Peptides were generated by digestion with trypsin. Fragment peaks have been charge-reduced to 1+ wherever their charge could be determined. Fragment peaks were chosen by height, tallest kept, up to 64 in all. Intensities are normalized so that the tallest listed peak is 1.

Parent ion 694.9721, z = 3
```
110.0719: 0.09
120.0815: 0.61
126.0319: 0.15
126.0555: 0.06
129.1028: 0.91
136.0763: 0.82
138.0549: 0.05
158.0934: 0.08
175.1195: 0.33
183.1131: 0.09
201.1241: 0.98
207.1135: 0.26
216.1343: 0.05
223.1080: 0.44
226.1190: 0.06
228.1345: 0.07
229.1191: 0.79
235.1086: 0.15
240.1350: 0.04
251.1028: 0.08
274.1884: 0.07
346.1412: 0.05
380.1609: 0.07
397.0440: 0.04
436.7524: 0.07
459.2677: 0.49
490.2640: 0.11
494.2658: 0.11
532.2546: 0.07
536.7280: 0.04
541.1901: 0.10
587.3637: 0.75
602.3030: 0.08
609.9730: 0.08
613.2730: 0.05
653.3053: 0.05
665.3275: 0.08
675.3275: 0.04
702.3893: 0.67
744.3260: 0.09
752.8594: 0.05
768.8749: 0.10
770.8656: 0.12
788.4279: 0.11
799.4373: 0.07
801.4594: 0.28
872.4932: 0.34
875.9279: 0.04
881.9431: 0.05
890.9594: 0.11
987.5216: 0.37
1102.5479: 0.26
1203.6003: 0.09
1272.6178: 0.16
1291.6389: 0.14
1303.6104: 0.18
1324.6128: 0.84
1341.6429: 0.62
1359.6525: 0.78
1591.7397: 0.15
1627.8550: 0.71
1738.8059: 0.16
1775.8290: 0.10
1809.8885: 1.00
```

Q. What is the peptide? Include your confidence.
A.
1. VEFS[Phospho]YSSTDDAVDKGQVR (85%)
2. VEFSYSS[Phospho]TDDAVDKGQVR (10%)
The peaks do not settle the modification site.

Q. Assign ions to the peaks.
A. 120.0815: F immonium, 136.0763: Y immonium, 158.0934: y1-NH3, 175.1195: y1, 201.1241: a2, 223.1080: int. YS-CO, 228.1345: int. QV, 229.1191: b2, 251.1028: int. YS, 274.1884: y2, 436.7524: y8++, 459.2677: y4, 494.2658: y9++, 587.3637: y5, 602.3030: y11++, 702.3893: y6, 770.8656: y14++, 801.4594: y7, 872.4932: y8, 987.5216: y9, 1102.5479: y10, 1203.6003: y11, 1272.6178: y12-H2O, 1359.6525: y13-H2O

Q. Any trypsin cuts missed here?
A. 1 missed, following K14.

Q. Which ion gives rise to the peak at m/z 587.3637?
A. At m/z 587.3637 the ion is y5, which denotes the last 5 residues (KGQVR), charge 1+.

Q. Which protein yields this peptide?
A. Ig-like domain-containing protein (A0A913Y702), residues 396 to 413.

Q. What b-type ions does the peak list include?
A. b2.